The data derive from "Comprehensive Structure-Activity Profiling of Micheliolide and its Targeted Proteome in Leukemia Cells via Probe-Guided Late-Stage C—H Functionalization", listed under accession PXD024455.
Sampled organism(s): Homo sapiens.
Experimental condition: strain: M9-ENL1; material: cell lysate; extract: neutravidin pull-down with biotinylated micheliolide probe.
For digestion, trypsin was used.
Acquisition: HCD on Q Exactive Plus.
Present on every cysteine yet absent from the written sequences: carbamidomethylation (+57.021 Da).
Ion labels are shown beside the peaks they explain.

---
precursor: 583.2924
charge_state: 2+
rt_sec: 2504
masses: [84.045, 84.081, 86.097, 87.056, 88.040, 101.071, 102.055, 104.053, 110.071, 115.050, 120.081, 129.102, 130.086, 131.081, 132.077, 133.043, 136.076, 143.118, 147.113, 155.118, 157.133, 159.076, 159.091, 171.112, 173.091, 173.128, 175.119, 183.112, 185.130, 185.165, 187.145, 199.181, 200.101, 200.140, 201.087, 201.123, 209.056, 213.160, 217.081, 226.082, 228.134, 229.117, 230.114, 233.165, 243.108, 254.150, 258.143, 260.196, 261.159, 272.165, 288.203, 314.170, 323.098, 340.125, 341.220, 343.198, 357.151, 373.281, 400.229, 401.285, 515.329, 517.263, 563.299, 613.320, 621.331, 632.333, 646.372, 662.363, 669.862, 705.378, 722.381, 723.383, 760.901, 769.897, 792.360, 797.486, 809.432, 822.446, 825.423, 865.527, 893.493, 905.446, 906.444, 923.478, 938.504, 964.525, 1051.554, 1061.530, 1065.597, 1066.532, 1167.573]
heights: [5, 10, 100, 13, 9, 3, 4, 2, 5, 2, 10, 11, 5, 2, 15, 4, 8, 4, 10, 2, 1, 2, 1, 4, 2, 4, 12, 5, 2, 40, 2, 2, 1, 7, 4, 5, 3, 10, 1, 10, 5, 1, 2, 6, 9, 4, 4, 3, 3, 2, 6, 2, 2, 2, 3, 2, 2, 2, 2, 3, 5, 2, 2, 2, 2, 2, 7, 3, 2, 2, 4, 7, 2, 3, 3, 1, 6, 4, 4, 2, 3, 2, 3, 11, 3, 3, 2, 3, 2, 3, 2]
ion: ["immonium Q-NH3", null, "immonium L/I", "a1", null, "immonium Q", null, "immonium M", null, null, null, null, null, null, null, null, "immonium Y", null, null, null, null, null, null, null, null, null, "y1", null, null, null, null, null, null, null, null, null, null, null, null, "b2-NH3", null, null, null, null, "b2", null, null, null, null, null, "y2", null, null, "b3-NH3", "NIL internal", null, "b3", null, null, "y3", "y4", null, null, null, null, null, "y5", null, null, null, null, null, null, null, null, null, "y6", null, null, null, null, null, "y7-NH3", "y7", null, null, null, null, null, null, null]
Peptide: NQNYMNILR
Certainty: confident, 99%
Precursor mass error: -0.6 ppm; Matched intensity: 41%; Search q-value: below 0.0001; Source protein: Phosphatidylinositol 3,4,5-trisphosphate 5-phosphatase 1 (INPP5D, Q92835); Stretches of unproven order: N1-Q2